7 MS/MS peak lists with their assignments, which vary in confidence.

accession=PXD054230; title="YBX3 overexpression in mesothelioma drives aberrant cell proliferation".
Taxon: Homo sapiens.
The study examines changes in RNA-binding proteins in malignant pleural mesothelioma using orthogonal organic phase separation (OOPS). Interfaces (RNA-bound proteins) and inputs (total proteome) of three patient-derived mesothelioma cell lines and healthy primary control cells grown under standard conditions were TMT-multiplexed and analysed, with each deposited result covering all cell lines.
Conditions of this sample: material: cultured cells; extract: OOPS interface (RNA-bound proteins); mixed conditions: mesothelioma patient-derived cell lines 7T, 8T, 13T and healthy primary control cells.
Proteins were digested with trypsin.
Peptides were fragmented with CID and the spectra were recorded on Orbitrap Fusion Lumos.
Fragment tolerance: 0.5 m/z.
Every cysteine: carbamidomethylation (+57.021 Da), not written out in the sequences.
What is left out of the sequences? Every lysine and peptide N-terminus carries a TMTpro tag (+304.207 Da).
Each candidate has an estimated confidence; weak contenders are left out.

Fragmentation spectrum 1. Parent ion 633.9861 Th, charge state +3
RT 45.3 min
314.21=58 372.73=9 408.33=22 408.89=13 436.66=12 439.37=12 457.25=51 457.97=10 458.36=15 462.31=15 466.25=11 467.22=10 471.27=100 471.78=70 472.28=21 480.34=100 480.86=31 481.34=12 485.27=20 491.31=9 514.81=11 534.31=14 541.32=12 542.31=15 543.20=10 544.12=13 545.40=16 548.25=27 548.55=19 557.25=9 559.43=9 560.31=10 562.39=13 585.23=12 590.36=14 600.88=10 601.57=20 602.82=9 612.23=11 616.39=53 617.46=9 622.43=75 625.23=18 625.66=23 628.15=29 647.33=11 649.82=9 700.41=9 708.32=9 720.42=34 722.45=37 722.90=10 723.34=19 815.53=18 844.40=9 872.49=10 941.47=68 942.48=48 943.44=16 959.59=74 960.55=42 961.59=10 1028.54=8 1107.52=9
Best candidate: GEVGPAGSPGSN[+0.9840]GAPGQR [almost certain]
Organism: Homo sapiens
Ions assigned: 457.25 = y4, 471.27 = y10^2, 491.31 = b2, 514.81 = y11^2, 557.25 = b10^2, 562.39 = a3, 585.23 = y6, 590.36 = b3, 600.88 = b11^2, 628.15 = precursor-H2O^3, 647.33 = b4, 700.41 = y7, 722.45 = b14^2, 815.53 = b6, 844.40 = y9, 872.49 = b7, 941.47 = y10, 942.48 = y10 13C, 959.59 = b8, 960.55 = b8 13C, 1028.54 = y11

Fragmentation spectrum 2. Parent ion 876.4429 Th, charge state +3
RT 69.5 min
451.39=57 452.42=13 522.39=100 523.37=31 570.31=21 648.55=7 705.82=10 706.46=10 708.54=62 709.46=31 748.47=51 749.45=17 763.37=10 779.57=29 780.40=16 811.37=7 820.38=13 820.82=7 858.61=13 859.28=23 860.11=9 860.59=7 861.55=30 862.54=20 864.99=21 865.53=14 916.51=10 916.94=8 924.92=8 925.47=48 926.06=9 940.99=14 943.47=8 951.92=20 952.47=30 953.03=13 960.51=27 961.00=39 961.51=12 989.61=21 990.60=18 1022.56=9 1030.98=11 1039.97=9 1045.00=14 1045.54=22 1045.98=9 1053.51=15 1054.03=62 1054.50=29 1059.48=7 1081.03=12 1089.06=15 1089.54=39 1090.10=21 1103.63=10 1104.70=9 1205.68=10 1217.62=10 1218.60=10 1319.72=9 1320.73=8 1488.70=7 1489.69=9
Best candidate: DQTVIQN[+0.9840]TDGNNNEAWAK [less likely] / DQTVIQNTDGNN[+0.9840]NEAWAK [less likely] / DQTVIQNTDGN[+0.9840]NNEAWAK [less likely] / DQ[+0.9840]TVIQNTDGNNNEAWAK [less likely]
Localization is not certain.
Organism: Bos taurus
Ions assigned (first sequence): 451.39 = y1, 452.42 = y1 13C, 522.39 = y2, 523.37 = y2 13C, 708.54 = y3, 709.46 = y3 13C, 748.47 = b4, 749.45 = b4 13C, 779.57 = y4, 780.40 = y4 13C, 860.59 = b13^2, 861.55 = b5, 862.54 = b5 13C, 924.92 = b14^2, 960.51 = b15^2, 989.61 = b6, 1022.56 = y6, 1053.51 = b16^2, 1089.06 = b17^2, 1205.68 = b8

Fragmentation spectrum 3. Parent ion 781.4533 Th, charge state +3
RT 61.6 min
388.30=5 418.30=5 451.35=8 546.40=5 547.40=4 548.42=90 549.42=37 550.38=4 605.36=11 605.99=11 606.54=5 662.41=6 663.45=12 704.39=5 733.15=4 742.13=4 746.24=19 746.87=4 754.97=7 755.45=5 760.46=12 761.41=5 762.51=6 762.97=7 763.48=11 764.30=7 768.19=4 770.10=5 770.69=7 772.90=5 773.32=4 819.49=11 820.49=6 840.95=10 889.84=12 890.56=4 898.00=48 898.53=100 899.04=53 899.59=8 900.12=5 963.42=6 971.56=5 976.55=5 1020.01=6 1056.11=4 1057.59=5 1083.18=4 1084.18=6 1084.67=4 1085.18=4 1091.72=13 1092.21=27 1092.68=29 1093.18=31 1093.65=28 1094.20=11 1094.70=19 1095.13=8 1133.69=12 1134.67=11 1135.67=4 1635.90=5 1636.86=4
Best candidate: LQASN[+0.9840]VTNKNDPK [more likely than not] / LQASNVTN[+0.9840]KNDPK [less likely]
Localization is not certain.
Organism: Homo sapiens
Ions assigned (first sequence): 418.30 = b1, 451.35 = y1, 546.40 = b2, 548.42 = y2, 549.42 = y2 13C, 605.36 = y5^2, 662.41 = y6^2, 663.45 = y3, 704.39 = b4, 760.46 = y4-NH3, 761.41 = y4-NH3 13C, 762.51 = y8^2, 819.49 = b5, 820.49 = b5 13C, 840.95 = b10^2, 898.00 = b11^2, 899.04 = y11^2, 1133.69 = b8

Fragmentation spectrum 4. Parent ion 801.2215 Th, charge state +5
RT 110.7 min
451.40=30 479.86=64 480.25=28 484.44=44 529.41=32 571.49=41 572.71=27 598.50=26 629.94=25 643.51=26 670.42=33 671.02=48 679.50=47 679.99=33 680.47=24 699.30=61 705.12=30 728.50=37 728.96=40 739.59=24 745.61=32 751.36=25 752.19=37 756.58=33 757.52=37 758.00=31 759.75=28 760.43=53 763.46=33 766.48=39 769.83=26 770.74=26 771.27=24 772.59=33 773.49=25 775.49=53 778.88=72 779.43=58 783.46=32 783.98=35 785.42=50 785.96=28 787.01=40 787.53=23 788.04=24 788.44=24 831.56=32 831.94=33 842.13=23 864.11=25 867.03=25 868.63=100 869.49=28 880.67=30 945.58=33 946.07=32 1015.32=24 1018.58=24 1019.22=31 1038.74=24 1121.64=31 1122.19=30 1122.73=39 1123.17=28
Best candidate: AQAALQAVNSVQSGNLALAASAAAVDAGMAM[+15.9949]AGQSPVLR picked at isotope +1 [about even] / AQAALQAVNSVQSGNLALAASAAAVDAGM[+15.9949]AMAGQSPVLR picked at isotope +1 [less likely]
Localization is not certain.
Ions assigned (first sequence): 484.44 = y4, 571.49 = y5, 699.30 = y6, 739.59 = y7-NH3, 756.58 = y7, 945.58 = y20^2

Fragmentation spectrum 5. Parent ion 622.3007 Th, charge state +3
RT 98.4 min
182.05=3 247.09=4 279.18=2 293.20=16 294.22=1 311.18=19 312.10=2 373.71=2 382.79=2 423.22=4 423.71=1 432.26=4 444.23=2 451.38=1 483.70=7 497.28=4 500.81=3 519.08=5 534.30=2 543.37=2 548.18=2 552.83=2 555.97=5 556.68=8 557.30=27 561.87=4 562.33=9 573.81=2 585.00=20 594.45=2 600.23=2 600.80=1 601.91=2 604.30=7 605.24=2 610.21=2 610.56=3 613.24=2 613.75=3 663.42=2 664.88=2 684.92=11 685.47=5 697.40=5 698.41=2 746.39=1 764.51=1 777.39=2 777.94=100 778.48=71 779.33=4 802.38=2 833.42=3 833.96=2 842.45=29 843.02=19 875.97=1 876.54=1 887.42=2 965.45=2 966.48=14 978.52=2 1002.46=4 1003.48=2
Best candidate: not identified

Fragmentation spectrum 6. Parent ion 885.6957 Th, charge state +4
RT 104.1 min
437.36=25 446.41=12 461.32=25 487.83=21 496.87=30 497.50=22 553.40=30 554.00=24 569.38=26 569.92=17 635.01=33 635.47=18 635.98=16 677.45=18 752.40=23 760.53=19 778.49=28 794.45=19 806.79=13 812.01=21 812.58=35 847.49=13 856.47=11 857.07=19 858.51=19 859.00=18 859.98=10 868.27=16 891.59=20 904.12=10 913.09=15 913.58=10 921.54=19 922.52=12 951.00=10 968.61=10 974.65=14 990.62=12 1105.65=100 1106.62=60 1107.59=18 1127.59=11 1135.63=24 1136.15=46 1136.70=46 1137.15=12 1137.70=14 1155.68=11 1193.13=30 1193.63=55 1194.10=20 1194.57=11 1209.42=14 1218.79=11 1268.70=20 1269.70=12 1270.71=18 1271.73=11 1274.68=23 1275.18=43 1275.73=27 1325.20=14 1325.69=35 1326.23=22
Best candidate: LAGMTLTYDPTTAAIQN[+0.9840]GFYPSPYSIATNR [more likely than not]
Ions assigned: 461.32 = y4, 496.87 = b7^2, 553.40 = y10^2, 635.01 = y11^2, 677.45 = b4, 760.53 = b5-H2O, 778.49 = b5, 794.45 = y14^2, 858.51 = y15^2, 891.59 = b6, 913.09 = b15^2, 921.54 = y8, 922.52 = y8 13C, 974.65 = b7-H2O, 990.62 = y9-H2O, 1105.65 = y10, 1106.62 = y10 13C, 1135.63 = y21^2, 1136.70 = b19^2, 1155.68 = b8, 1193.13 = y22^2, 1268.70 = y11, 1269.70 = y11 13C, 1270.71 = b9, 1271.73 = b9 13C, 1274.68 = y23^2, 1325.20 = y24^2

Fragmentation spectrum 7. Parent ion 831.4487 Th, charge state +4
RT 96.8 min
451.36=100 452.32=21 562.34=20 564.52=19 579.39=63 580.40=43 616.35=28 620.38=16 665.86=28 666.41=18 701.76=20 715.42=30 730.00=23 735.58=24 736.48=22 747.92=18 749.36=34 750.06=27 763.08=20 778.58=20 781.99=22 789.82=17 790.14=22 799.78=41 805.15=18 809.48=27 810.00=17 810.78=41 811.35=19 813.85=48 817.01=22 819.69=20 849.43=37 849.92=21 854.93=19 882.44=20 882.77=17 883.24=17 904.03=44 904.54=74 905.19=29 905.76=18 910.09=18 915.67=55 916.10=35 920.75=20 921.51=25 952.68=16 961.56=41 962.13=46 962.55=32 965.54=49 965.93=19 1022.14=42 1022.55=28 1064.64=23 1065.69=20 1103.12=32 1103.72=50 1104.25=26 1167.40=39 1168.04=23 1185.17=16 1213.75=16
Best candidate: IDSIPHLN[+0.9840]NSTPLVDPSVYGYGVQK [about even] / IDSIPHLNN[+0.9840]STPLVDPSVYGYGVQK [about even]
Localization is not certain.
Organism: Homo sapiens
Ions assigned (first sequence): 451.36 = y1, 452.32 = y1 13C, 562.34 = y2-NH3, 579.39 = y2, 620.38 = b3, 715.42 = b4-H2O, 735.58 = y4, 749.36 = b11^2, 854.93 = b13^2, 904.03 = b14^2, 952.68 = b15-H2O^2, 961.56 = b15^2, 1064.64 = y17^2, 1103.12 = b18^2